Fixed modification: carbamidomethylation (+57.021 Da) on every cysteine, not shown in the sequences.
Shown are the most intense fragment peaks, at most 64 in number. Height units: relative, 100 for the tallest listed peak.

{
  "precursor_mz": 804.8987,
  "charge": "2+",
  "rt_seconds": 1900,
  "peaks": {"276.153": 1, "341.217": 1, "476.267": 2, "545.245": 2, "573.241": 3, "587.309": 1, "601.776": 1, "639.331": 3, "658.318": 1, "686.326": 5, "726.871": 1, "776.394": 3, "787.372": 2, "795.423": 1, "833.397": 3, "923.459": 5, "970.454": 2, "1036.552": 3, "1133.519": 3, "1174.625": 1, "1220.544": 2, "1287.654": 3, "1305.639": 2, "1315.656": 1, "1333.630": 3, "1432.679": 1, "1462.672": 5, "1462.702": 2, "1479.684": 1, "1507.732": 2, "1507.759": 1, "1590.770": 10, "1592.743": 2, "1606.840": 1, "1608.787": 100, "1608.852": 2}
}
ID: TGYNHLFHYSLEK [99%]
Molecular formula: C75H105N19O21
Calculated monoisotopic mass: 1607.7732 Da
Intensity explained: 84%
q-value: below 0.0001
From protein: S9 family peptidase (D1632_05005, A0A3M7LE73)
Position in protein: 336-348
Taxon: Chryseobacterium nematophagum
Residues the ladder does not order: G2-Y3
Annotated peaks: 276.15 [y2], 476.27 [y4], 545.25 [a5], 573.24 [b5], 587.31 [y9++], 601.78 [b10-H2O++], 639.33 [y5], 658.32 [b11-H2O++], 686.33 [b6], 776.39 [y6], 833.40 [b7], 923.46 [y7], 970.45 [b8], 1036.55 [y8], 1133.52 [b9], 1220.54 [b10], 1287.65 [y10], 1305.64 [a11], 1333.63 [b11], 1432.68 [y11-H2O], 1462.67 [b12], 1507.73 [y12], 1608.79 [parent]

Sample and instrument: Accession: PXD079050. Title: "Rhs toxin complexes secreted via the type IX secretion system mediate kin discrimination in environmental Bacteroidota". The origin of the sample is Chryseobacterium nematophagum. Recorded for this sample: material: culture supernatant (secreted proteins); time: overnight culture; extract: TCA precipitation. The proteins underwent trypsin digestion. The mass spectrometer used for acquisition was timsTOF HT.